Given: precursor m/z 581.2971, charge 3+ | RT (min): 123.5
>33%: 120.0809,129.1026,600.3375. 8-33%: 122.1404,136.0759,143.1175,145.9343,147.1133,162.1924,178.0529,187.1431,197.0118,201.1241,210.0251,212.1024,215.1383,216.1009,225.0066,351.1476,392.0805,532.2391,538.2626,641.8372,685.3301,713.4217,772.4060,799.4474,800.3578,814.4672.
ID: HTLEGFDQTLPNLEK, probability 99%
Modified residues: none
Elemental formula: C77H120N20O26
Calculated mass: 1740.8683 Da
Error: +0.7 ppm
Species: Staphylococcus aureus
Measured neutral mass: 1740.869 Da
Fragment assignments: 120.0809 [F immonium], 129.1026 [y1-H2O], 147.1133 [y1], 187.1431 [int TL-CO], 212.1024 [int PN], 215.1383 [int TL], 538.2626 [b5], 600.3375 [y5], 685.3301 [b6], 713.4217 [y6], 800.3578 [b7], 814.4672 [y7]

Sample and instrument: Source species: Staphylococcus aureus. Digestion: trypsin.